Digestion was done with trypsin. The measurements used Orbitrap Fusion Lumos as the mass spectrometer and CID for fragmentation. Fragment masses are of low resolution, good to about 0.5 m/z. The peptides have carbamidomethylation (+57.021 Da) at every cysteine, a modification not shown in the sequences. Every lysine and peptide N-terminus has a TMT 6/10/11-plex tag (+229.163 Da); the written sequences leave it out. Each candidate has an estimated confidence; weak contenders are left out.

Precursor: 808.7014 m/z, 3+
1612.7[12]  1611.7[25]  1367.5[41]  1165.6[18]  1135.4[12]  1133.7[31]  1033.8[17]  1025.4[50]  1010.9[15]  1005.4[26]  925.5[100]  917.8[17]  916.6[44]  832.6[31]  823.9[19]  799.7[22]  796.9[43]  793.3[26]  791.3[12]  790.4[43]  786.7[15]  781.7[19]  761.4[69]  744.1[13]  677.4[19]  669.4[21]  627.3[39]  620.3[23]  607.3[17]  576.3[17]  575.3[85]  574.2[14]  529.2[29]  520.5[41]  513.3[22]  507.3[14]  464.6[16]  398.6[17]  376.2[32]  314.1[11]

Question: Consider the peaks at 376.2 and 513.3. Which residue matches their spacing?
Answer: The step is 137.1; histidine (H) has residue mass 137.1 and matches it.

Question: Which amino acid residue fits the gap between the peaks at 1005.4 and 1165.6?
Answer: The interval measures 160.2 and matches cysteine (C) with carbamidomethylation, residue mass 160.0.

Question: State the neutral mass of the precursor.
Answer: The value is 2423.082 Da, the product of (m/z − 1.00728) and 3.

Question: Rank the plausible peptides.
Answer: ETDWPFCSDEDWNHK
Reliability: 99%

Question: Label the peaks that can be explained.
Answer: 314.1 y3++ | 376.2 y1+ | 464.6 y5++ | 513.3 y2+ | 529.2 y6++ | 574.2 b7-H2O++ | 575.3 b3+ | 576.3 b3+ isotope | 627.3 y3+ | 761.4 b4+ | 832.6 y11++ | 916.6 y12-H2O++ | 925.5 y12++ | 1005.4 b6+ | 1025.4 b14++ | 1033.8 y14++ | 1165.6 b7+ | 1367.5 b9+ | 1611.7 b11+ | 1612.7 b11+ isotope

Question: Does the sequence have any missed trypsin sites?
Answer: None were missed.